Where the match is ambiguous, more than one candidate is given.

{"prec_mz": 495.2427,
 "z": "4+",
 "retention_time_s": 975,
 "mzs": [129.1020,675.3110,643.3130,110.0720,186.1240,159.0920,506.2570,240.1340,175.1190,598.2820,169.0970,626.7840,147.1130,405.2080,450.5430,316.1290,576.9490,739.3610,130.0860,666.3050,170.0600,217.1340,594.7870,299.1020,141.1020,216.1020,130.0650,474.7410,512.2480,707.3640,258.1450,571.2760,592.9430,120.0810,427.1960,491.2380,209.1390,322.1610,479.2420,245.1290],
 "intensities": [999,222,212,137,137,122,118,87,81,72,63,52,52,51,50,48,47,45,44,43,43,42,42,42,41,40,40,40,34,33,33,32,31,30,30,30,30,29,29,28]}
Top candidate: GKWEKPFEM[Oxidation]K[Carboxymethyl]HTTER
Assignment confidence: 0.70
Next best: anything else, 0.30
Measured neutral mass: 1976.942 Da
Fragment ions:
- 175.1190: y1
- 405.2080: y3
- 506.2570: y4
- 643.3130: y5
- 322.1610: y5 2+
- 626.7840: y9 2+
- 675.3110: y10 2+
- 450.5430: y10 3+
- 739.3610: y11 2+
- 598.2820: y13 3+
- 186.1240: b2
- 594.7870: y9-CH4SO 2+
- 666.3050: y10-H2O 2+
- 707.3640: y11-CH4SO 2+
- 169.0970: b2-NH3
- 479.2420: p-CH4SO 4+
- 217.1340: internal PF-CO
- 240.1340: internal EK-H2O
- 245.1290: internal PF
- 258.1450: internal EK
- 316.1290: internal WE
- 110.0720: H immonium
- 120.0810: F immonium
- 159.0920: W immonium

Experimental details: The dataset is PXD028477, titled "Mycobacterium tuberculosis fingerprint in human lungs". Species listed for the study: Homo sapiens and Mycobacterium tuberculosis H37Rv. For digestion, trypsin was used. Acquisition was done on Q Exactive HF-X.